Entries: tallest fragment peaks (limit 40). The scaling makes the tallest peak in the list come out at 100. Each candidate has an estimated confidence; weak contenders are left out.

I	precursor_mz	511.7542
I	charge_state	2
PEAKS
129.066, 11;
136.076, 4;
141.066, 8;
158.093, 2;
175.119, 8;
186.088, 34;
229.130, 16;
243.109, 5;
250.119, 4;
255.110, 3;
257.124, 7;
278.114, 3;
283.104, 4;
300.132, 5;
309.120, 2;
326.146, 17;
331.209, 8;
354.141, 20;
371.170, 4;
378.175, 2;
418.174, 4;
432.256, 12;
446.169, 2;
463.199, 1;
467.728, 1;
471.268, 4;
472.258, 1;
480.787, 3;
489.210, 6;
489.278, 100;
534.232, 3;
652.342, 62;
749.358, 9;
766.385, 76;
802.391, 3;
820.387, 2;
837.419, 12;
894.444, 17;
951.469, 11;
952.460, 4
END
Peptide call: AGGANYGTGVR - 0.99
PTMs: none | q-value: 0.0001 | Precursor neutral mass: 1021.494 Da | Order not fixed by the main ion series: G9-V10
Identified fragments: y1 175.119 | y3 331.209 | y4 432.256 | y5 489.278 | y6 652.342 | y7 766.385 | y8 837.419 | y9 894.444 | y10 951.469 | b2 129.066 | b3 186.088 | b4 257.124 | b5 371.170 | b6 534.232 | y5-H2O 471.268 | y7-NH3 749.358 | y10-NH3(2+) 467.728 | b5-NH3 354.141 | a3 158.093 | a4 229.130 | internal GAN 243.109 | internal NY-CO 250.119 | internal NY 278.114 | internal GGAN 300.132 | immonium Y 136.076

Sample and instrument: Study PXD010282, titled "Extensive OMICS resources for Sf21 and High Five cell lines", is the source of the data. Species in the dataset: Spodoptera frugiperda and Trichoplusia ni. Sample conditions: strain: High Five; material: cells; extract: tryptic peptides, high pH reversed-phase prefractionated; method: MaxQuant Andromeda peak list, HCD FTMS. Protease used: trypsin. Multiply charged fragments may be listed at their singly charged m/z, since the data were charge-deconvoluted.